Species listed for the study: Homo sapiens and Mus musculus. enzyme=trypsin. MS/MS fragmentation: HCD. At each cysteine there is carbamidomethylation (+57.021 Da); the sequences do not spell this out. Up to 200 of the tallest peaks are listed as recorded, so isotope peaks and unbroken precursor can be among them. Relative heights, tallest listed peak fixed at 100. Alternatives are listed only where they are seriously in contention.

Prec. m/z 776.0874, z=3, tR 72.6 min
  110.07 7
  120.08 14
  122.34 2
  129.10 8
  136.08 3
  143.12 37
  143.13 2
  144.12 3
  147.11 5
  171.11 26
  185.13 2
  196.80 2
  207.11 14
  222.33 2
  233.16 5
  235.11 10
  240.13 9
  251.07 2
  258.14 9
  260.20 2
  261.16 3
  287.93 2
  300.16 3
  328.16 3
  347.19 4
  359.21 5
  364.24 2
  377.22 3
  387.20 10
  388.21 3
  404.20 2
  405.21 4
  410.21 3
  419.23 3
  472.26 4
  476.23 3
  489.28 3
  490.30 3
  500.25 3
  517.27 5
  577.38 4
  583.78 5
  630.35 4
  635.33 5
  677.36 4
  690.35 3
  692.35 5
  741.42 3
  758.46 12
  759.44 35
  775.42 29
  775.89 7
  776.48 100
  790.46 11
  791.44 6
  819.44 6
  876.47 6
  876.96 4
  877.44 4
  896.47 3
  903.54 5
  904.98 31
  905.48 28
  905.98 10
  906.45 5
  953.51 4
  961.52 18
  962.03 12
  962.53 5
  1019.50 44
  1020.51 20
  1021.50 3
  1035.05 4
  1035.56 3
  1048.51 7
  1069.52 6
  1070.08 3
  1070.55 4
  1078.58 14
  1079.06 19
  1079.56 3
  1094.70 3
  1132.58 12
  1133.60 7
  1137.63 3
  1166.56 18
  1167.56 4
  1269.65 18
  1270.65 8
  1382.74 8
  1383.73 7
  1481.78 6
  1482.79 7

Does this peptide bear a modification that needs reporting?
No modifications to list.

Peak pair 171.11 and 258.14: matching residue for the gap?
The spacing of 87.03 matches serine (S), whose residue mass is 87.03.

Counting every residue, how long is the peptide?
Length: 22 residues.

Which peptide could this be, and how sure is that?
{"AVSFIGNGVVIHLPGLFEEAEK": "very strong"}

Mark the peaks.
Imm-H 110.07 | Imm-F 120.08 | y1-H2O 129.10 | a2 143.12 | a2 iso1 144.12 | y1 147.11 | b2 171.11 | internal SF-CO 207.11 | internal FI-CO 233.16 | internal SF 235.11 | b3-H2O 240.13 | b3 258.14 | internal FI 261.16 | internal GNGV 328.16 | y3 347.19 | internal IHL 364.24 | a4 377.22 | b4-H2O 387.20 | b4-H2O iso1 388.21 | b4 405.21 | y4 476.23 | y11++ 635.33 | y13++ 741.42 | y15++ 819.44 | y16++ 876.47 | y17-NH3++ 896.47 | y17++ 904.98 | y17++ iso1 905.48 | y17++ iso2 905.98 | y18++ 961.52 | y18++ iso1 962.03 | y18++ iso2 962.53 | y9 1019.50 | y9 iso1 1020.51 | y9 iso2 1021.50 | y19++ 1035.05 | y20++ 1078.58 | y10 1132.58 | y11 1269.65 | y11 iso1 1270.65 | y12 1382.74 | y13 1481.78 | y13 iso1 1482.79

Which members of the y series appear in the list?
y1, y3, y4, y9, y10, y11, y12, y13, y15, y16, y17, y18, y19 and y20.

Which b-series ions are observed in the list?
b2, b3 and b4.

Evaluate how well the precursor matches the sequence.
Since the calculated m/z is 776.0862, the error works out to +1.5 ppm.

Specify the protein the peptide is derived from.
Adenylosuccinate synthetase isozyme 1 (ADSS1, Q8N142, Homo sapiens), residues 94 to 115; number of other genes with the same peptide: 1.